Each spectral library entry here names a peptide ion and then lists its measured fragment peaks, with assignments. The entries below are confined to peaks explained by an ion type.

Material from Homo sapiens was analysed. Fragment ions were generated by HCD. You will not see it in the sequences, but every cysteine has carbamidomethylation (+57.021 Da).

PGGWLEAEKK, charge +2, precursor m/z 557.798
127.09/1239 (a2),
129.10/5582 (y1-H2O),
130.09/1638 (y1-NH3),
147.11/2572 (y1),
155.08/3646 (b2),
159.09/1215 (imm. W),
212.10/3618 (b3),
240.13/1746 (internal EK-H2O),
243.13/669 (internal LE),
244.11/770 (internal GW),
257.20/777 (y2-H2O),
258.14/386 (internal EK),
275.21/4194 (y2),
301.13/1012 (internal GGW),
314.17/487 (internal LEA),
329.18/363 (internal AEK),
370.19/4545 (a4),
386.24/845 (y3-H2O),
398.18/2755 (b4),
404.25/829 (y3),
414.21/498 (internal GGWL),
443.21/698 (internal LEAE),
475.29/3215 (y4),
480.76/408 (y8 2+),
483.27/1134 (a5),
509.28/1022 (y9 2+),
511.27/1766 (b5),
548.80/712 (precursor-H2O 2+),
586.32/934 (y5-H2O),
604.33/3572 (y5),
612.32/506 (a6),
640.31/1459 (b6),
699.41/394 (y6-H2O),
711.35/950 (b7),
717.41/5135 (y6),
840.38/1243 (b8),
903.49/1244 (y7),
960.51/3858 (y8),
968.48/818 (b9),
999.52/534 (y9-H2O),
1017.54/10000 (y9)
Probability correct: 99%